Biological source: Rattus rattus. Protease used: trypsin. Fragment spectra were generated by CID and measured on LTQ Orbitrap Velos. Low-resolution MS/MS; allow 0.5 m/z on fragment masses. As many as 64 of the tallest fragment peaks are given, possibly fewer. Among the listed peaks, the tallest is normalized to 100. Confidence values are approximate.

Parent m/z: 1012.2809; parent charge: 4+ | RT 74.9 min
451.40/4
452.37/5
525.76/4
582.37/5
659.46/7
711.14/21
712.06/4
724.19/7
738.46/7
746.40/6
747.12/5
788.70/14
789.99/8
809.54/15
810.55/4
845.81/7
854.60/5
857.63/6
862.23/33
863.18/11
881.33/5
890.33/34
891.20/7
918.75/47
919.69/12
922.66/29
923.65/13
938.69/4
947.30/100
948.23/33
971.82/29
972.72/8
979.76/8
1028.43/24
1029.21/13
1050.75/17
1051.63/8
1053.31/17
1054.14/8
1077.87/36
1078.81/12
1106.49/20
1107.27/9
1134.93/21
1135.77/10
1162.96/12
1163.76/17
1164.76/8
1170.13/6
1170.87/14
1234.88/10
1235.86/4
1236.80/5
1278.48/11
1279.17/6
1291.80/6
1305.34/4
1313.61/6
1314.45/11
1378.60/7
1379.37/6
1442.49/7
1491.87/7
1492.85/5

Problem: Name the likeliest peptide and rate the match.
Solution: (+304.21)-FQSAAIGALQEASEAYLVGLFEDTNLC(+57.02)AIHAK(+304.21) - very strong, 99%

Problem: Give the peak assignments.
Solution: y(1) = 451.40, b(1) = 452.37, y(3) = 659.46, b(11)(2+) = 711.14, y(10)(2+) = 724.19, b(4) = 738.46, y(11)(2+) = 788.70, b(13)(2+) = 789.99, b(5) = 809.54, b(5) iso1 = 810.55, y(12)(2+) = 862.23, b(15)(2+) = 890.33, y(13)(2+) = 918.75, b(6) = 922.66, b(6) iso1 = 923.65, y(14)(2+) = 947.30, b(16)(2+) = 971.82, b(7) = 979.76, b(17)(2+) = 1028.43, b(8) = 1050.75, b(8) iso1 = 1051.63, y(16)(2+) = 1053.31, b(18)(2+) = 1077.87, b(19)(2+) = 1106.49, y(17)(2+) = 1134.93, b(20)(2+) = 1162.96, b(9) = 1163.76, b(9) iso1 = 1164.76, y(18)(2+) = 1170.13, y(19)(2+) = 1234.88, y(20)(2+) = 1278.48, b(10) = 1291.80, y(22)(2+) = 1378.60, y(23)(2+) = 1442.49, b(12) = 1491.87, b(12) iso1 = 1492.85

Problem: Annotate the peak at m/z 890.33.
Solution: At m/z 890.33: b(15)(2+), corresponding to the first 15 residues (FQSAAIGALQEASEA), charge 2+.

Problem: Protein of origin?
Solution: Histone H3.3 (H3-3b, P84245, Rattus norvegicus), residues 85 to 116 (not unique: other genes encoding it, 3).